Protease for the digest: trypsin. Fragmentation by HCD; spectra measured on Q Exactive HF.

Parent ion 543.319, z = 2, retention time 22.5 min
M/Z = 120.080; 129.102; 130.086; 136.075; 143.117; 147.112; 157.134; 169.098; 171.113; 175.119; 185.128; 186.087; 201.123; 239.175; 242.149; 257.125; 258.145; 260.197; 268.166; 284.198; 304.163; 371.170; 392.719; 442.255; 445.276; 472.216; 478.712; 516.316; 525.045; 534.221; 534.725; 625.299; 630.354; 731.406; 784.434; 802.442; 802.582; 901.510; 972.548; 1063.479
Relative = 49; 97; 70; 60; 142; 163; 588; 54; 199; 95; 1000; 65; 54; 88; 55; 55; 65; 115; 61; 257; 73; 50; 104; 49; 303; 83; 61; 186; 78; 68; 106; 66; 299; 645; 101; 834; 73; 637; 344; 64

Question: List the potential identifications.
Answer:
1. IAVATNAGQIK (99%)

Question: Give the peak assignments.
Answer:
185.128	b2
802.442	y8
731.406	y7
901.510	y9
157.134	a2
972.548	y10
445.276	y4
630.354	y6
284.198	b3
171.113	int(AV)
516.316	y5
147.112	y1
143.117	int(AV-CO)
260.197	y2
392.719	y8-H2O^2
784.434	y8-H2O
129.102	y1-H2O
130.086	y1-NH3
186.087	int(NA)
242.149	int(QI)
257.125	int(AGQ)
371.170	int(NAGQ)
442.255	y9-H2O^2

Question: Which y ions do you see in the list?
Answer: y1, y2, y4, y5, y6, y7, y8, y9 and y10.

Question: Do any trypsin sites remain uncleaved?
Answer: It has none.

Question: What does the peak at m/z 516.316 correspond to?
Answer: The signal at m/z 516.316 corresponds to y5, namely the last 5 residues (AGQIK), charge 1+.